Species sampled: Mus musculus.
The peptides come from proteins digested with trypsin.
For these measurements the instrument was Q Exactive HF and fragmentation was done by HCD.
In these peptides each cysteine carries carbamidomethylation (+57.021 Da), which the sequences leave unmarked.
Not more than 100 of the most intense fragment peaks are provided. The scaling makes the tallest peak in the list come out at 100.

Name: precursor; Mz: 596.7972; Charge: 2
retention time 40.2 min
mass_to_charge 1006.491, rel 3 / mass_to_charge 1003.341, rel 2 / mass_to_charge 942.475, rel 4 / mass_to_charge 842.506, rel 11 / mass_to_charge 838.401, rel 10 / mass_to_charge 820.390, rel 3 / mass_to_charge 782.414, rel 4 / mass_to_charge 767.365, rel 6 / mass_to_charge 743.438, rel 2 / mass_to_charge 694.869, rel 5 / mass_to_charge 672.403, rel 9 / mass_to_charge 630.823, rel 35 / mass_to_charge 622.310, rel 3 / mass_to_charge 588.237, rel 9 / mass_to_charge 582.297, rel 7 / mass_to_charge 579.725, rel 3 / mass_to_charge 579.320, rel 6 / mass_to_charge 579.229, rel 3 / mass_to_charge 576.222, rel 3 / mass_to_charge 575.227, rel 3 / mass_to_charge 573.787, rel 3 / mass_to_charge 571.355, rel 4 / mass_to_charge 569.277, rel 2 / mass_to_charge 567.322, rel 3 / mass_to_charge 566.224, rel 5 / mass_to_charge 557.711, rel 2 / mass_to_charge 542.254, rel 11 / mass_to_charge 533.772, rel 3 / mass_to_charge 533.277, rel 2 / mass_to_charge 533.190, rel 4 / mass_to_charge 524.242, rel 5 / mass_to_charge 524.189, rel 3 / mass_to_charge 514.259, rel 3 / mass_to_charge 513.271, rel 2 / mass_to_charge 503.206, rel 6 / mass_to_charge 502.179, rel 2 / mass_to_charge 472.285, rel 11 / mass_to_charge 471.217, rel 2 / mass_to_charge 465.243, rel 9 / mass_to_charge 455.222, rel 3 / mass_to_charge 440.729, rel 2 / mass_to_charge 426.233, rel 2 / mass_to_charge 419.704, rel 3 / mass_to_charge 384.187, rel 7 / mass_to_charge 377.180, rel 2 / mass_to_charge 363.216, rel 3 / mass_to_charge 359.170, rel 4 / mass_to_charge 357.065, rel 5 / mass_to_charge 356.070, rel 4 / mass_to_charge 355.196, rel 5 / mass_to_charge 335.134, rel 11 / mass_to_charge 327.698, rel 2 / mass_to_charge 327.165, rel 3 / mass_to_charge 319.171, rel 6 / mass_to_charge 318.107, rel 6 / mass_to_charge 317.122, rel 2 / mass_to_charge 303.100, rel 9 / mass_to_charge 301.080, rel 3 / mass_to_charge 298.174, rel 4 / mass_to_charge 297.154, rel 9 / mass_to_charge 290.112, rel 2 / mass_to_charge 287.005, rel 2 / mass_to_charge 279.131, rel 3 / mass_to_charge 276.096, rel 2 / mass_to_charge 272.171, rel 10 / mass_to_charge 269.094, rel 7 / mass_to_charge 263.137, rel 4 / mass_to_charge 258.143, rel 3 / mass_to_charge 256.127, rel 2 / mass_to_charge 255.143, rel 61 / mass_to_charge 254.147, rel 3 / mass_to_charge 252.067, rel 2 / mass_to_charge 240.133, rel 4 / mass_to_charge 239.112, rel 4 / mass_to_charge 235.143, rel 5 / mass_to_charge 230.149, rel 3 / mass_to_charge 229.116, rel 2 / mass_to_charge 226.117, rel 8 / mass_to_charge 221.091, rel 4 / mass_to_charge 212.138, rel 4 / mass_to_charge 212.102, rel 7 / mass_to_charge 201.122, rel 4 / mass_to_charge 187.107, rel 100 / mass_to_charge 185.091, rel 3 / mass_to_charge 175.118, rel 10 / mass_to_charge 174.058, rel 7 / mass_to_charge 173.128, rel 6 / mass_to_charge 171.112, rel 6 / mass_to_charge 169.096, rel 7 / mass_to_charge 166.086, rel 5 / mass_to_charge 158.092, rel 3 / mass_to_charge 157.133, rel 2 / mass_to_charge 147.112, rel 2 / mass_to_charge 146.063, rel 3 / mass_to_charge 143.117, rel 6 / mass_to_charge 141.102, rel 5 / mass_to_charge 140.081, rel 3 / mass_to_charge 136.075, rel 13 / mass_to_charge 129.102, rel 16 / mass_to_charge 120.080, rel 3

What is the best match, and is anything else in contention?
SPAASGAPQAPAPA
Conf.: 99%
Alternatives: none in contention

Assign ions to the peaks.
169.096 y2-H2O, 185.091 b2, 187.107 y2, 226.117 internal GAP, 240.133 y3-H2O, 256.127 b3, 258.143 y3, 297.154 internal APQ, 327.165 b4, 355.196 y4, 384.187 internal PAASG, 426.233 y5, 455.222 internal PAASGA, 465.243 internal PQAPA, 471.217 b6, 514.259 a7, 524.242 b7-H2O, 542.254 b7, 767.365 b9, 820.390 b10-H2O, 838.401 b10, 1006.491 b12

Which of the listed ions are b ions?
b2, b3, b4, b6, b7, b9, b10 and b12.

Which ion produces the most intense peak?
The signal at m/z 187.107 corresponds to y2, namely the last 2 residues (PA), charge 1+.

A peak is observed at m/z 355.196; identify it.
mz=355.196; ion=y4; description=the last 4 residues (PAPA), charge 1+